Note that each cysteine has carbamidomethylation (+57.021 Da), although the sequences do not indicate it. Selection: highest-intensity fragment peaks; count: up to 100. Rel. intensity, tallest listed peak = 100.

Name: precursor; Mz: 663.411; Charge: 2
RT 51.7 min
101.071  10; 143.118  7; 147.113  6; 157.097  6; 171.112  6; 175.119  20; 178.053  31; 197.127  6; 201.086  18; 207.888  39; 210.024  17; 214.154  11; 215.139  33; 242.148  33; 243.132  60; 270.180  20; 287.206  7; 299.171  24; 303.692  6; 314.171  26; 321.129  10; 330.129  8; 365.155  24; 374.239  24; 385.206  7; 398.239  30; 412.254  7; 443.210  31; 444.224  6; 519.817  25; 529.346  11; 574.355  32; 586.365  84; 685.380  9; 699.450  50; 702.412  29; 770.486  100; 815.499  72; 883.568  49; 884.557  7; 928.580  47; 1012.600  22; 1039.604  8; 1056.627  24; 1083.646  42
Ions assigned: immonium Q 101.071, y1 147.113, b2 157.097, b3 270.180, int GIQ 299.171, y3 374.239, b4 398.239, int GIQI 412.254, y9-H2O²⁺ 519.817, y5 574.355, y6-NH3 685.380, y6 702.412, y7 815.499, y8 928.580, y9-NH3 1039.604
Plausible peptides: {"VGIQILQSLNLK": "99%"}
Elemental formula: C60H108N16O17
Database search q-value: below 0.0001
Protein's organism: Amycolatopsis mediterranei
Measured neutral mass: 1324.807 Da
Order taken from the database: V1-G2, S8-L9, N10-L11

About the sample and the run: The analysed material came from Amycolatopsis mediterranei S699. Experimental condition: material: cells. The protease here was trypsin. Note that the instrument was Q Exactive.